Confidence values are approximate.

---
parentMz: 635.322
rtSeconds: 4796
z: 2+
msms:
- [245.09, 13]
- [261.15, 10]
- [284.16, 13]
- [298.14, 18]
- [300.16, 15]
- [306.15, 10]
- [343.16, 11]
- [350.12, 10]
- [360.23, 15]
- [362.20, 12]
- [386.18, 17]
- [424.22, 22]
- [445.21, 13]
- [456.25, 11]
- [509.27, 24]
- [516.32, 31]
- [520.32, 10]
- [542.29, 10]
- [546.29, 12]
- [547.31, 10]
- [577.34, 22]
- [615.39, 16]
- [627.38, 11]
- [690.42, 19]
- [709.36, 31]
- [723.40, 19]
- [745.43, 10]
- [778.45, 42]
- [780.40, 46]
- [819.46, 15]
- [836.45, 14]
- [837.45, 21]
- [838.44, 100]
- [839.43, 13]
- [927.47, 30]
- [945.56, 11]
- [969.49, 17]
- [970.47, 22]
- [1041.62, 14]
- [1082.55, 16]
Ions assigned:
360.23: y3 +NVK
546.29: y4 +W
709.36: y5 +Y
780.40: y6 +A
927.47: y7 +F
343.16: b3 +DNL
Sequence: DNLFAYWNVK [very strong]
Calculated monoisotopic mass: 1268.6190 Da | Backbone bonds with an ion: 5 of 9 | Peptide ends: one end was not made by the enzyme

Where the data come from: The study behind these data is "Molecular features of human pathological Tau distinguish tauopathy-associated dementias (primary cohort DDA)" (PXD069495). The sample was taken from Homo sapiens. Experimental condition: material: cerebral cortex; clinical group: chronic traumatic encephalopathy; extract: sarkosyl-insoluble fraction. The digestion used trypsin. Mass spectrometer: timsTOF Pro.